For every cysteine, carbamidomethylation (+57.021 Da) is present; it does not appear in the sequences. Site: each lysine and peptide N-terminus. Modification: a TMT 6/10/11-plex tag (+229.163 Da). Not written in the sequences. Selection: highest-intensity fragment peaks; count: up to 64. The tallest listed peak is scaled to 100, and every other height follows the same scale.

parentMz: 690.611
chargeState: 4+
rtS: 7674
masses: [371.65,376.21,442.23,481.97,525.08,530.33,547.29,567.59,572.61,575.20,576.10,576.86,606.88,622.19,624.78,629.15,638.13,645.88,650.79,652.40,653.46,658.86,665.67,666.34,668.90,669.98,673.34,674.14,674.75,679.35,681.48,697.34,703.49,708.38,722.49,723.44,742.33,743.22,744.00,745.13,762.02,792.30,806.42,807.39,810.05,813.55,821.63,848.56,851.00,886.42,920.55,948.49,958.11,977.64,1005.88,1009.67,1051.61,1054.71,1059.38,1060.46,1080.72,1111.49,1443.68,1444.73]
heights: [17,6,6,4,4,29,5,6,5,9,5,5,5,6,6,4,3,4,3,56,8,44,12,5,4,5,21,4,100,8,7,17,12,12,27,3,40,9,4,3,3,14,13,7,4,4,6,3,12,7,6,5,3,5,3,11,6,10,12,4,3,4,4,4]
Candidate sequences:
#1 IVPLPGPP(ox)GAEGLP(ox)GSP(ox)GFP(ox)GPQGDR (0.35)
Neutral mass: 2758.415 Da
Explained peaks: 629.15: y6+; 742.33: y7+; 371.65: y7++; 1059.38: y10+; 530.33: y10++; 658.86: y13++; 977.64: y20++; 1005.88: y21++; 1054.71: y22++; 442.23: b2+; 652.40: b4+; 806.42: b6+; 1443.68: b13+; 722.49: b13++; 851.00: b16++; 1009.67: b19++; 653.46: b4+ isotope; 743.22: y7+ isotope; 1060.46: y10+ isotope; 1444.73: b13+ isotope

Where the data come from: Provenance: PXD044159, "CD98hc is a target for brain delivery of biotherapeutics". Organism of origin: Homo sapiens. Cleavage enzyme: trypsin. Acquisition: CID on Orbitrap Fusion. The fragment scans are low resolution (about ±0.5 m/z).